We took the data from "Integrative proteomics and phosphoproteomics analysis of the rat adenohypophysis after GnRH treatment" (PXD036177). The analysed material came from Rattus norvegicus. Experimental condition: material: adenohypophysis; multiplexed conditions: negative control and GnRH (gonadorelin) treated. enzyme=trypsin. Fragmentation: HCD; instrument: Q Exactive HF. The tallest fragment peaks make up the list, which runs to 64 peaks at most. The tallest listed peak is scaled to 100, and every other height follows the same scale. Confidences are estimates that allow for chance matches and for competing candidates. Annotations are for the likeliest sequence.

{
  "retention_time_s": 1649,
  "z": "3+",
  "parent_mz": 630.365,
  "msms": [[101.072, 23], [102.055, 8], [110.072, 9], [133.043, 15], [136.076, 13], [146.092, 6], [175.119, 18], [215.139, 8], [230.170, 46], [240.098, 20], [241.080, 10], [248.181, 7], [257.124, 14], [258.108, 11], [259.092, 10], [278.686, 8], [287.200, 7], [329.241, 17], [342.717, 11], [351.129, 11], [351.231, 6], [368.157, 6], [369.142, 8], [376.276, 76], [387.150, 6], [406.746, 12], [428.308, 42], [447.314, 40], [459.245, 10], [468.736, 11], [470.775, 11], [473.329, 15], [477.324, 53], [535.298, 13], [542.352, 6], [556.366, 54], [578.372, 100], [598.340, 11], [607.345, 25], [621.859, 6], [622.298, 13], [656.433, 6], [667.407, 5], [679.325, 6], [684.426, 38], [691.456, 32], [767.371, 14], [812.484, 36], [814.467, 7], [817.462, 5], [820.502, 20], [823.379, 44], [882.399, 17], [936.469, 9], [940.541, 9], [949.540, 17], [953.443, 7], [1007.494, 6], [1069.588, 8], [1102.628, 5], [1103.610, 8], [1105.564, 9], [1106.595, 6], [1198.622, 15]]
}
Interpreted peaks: 376.276 [y1+ +K[TMT6plex]], 477.324 [y2+ +T], 578.372 [y3+ +T], 691.456 [y4+ +I], 820.502 [y5+ +E], 949.540 [y6+ +E], 329.241 [b1+ +[TMT6plex]-V], 428.308 [b2+ +V], 556.366 [b3+ +Q], 684.426 [b4+ +Q], 812.484 [b5+ +Q], 940.541 [b6+ +Q], 1069.588 [b7+ +E], 1198.622 [b8+ +E], 656.433 [a4+], 215.139 [internal-IT], 240.098 [internal-QE-H2O], 257.124 [internal-QQ], 258.108 [internal-QE], 259.092 [internal-EE], 369.142 [internal-QEE-H2O], 387.150 [internal-QEE], 101.072 [Q immonium], 102.055 [E immonium], 230.170 [intact tag]
Peptide: [TMT6plex]-VVQQQQEEITTK[TMT6plex] [99%]
Modifications: a TMT 6/10/11-plex tag on the N-terminus and a TMT 6/10/11-plex tag on K12
Chemical formula: C76[13C]8H143N19[15N]2O27
Matched intensity: 60%
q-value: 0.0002
Protein match: Integrator complex subunit 4 (Ints4, A0ABK0M8R3)
Protein positions: 16-27
Species: Rattus norvegicus
Observed mass: 1888.073 Da